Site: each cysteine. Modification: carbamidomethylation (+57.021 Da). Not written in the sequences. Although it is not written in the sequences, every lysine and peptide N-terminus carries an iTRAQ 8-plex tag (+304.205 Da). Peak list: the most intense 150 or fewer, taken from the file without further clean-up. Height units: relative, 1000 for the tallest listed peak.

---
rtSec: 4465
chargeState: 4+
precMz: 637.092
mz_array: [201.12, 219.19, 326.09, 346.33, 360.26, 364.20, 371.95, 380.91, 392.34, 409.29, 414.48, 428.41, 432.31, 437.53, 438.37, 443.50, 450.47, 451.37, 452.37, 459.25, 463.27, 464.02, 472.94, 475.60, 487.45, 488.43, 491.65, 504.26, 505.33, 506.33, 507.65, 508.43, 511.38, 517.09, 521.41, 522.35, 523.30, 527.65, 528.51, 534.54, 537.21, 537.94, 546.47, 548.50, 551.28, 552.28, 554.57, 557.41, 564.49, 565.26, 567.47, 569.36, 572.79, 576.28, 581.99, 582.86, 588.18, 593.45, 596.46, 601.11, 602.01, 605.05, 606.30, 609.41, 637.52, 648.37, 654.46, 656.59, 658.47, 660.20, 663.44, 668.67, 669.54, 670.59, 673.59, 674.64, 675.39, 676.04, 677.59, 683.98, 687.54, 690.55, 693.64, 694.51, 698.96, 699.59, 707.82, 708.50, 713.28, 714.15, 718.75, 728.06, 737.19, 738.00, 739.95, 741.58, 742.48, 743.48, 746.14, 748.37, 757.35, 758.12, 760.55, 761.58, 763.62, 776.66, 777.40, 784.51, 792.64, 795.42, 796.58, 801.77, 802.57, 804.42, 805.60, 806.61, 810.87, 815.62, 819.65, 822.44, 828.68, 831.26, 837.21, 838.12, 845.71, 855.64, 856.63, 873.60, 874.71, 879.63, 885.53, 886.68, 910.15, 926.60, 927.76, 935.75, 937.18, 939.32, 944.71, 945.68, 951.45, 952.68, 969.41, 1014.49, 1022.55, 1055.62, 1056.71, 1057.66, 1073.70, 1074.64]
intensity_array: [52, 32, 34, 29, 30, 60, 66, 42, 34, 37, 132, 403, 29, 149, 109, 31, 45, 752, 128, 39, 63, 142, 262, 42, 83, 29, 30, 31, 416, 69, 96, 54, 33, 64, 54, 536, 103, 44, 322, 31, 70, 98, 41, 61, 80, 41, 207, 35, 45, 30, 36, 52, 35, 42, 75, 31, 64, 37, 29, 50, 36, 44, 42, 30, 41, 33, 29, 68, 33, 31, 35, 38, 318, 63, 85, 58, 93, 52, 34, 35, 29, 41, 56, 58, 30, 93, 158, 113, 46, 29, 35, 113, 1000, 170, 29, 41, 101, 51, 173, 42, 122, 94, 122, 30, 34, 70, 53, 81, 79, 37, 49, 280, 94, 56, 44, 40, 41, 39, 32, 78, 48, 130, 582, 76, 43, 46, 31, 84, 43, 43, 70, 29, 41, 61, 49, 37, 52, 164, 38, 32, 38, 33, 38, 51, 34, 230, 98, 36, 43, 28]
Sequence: SLPASLAE(-18.01)PDFVM(+15.99)TDFAK [weak]; alternatively SLPASLAEPD(-18.01)FVM(+15.99)TDFAK [very weak]
Localization is not certain.
Fragment annotation, taking the likeliest candidate: y1 (451.37), y12++ (837.21), y2 (522.35), b2 (505.33), b8++ (528.51), y3 (669.54), y11++ (801.77), b7++ (472.94), b8 (1055.62), y10++ (746.14), b15++ (939.32), b11++ (707.82), b13++ (831.26), y1 isotope (452.37), b5 (760.55), b12++ (757.35), y2 isotope (523.30), b5-H2O (742.48), b8 isotope (1056.71), b4 (673.59), b6 (873.60), y4 (784.51), y5 (885.53), b2 isotope (506.33), y3 isotope (670.59), b5-H2O isotope (743.48), b6 isotope (874.71), b1 (392.34), b5 isotope (761.58), y5 isotope (886.68)

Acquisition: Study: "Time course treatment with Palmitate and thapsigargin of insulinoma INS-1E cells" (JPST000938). The sample originates from Rattus rattus. The sample: material: INS-1E insulinoma cells; strain: INS-1E. For digestion, trypsin was used. How were the spectra acquired? On LTQ Orbitrap Velos, using CID. Fragment tolerance: 0.5 m/z.